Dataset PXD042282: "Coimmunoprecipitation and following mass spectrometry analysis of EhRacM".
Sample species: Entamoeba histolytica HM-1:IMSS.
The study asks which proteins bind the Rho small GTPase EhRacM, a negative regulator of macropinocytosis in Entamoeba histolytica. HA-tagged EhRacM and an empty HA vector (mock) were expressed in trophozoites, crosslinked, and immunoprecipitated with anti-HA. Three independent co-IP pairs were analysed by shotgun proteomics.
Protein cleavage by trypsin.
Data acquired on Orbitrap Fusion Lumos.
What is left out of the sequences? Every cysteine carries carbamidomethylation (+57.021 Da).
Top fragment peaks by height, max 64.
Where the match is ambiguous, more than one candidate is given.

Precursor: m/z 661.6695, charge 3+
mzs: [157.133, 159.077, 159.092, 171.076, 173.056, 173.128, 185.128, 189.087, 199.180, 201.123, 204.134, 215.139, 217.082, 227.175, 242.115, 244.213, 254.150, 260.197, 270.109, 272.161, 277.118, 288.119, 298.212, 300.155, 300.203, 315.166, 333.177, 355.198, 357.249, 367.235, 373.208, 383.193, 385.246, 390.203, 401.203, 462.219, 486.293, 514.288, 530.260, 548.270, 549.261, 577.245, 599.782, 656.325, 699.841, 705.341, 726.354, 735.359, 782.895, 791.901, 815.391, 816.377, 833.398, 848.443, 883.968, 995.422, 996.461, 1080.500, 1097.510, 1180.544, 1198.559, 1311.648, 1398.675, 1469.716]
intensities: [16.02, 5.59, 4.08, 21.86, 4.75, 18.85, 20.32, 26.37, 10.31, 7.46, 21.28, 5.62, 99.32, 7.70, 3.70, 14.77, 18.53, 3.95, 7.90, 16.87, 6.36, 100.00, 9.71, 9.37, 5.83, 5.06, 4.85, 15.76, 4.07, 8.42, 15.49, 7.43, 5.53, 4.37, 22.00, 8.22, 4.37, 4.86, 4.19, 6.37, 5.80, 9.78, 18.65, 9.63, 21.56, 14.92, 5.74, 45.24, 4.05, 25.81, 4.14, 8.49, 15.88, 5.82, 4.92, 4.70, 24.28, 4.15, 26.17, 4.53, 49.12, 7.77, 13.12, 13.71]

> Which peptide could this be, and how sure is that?
TDALIASITTYQKDEEGK - near certain, 99%

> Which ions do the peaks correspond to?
{"157.13": "internal AL-28", "159.08": "internal AS", "173.13": "internal SI-28", "185.13": "internal AL", "189.09": "a2", "199.18": "internal LI-28", "201.12": "internal SI", "204.13": "y2", "215.14": "internal IT", "217.08": "b2", "227.18": "internal LI", "254.15": "internal IAS-18", "270.11": "b3-18", "272.16": "internal IAS", "288.12": "b3", "298.21": "internal ALI", "300.16": "internal DAL", "315.17": "y3-18", "333.18": "y3", "373.21": "a4", "383.19": "b4-18", "385.25": "internal LIAS", "401.20": "b4", "462.22": "y4", "486.29": "a5", "514.29": "b5", "549.26": "y9^2", "577.25": "y5", "599.78": "y10^2", "656.33": "y11^2", "699.84": "y12^2", "705.34": "y6", "726.35": "y13-18^2", "735.36": "y13^2", "782.90": "y14-18^2", "791.90": "y14^2", "815.39": "y7-18", "816.38": "y7-17", "833.40": "y7", "848.44": "y15^2", "883.97": "y16^2", "996.46": "y8", "1097.51": "y9", "1180.54": "y10-18", "1198.56": "y10", "1311.65": "y11", "1398.68": "y12", "1469.72": "y13"}

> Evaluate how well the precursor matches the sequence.
Expected m/z 661.6687; deviation +1.1 ppm.

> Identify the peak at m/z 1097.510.
The peak at m/z 1097.510 is y9: the last 9 residues (TYQKDEEGK), charge 1+.

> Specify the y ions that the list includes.
y2, y3, y4, y5, y6, y7, y8, y9, y10, y11, y12, y13, y14, y15 and y16.

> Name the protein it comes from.
Uncharacterized protein (EHI_068500, C4LU41), residues 141 to 158.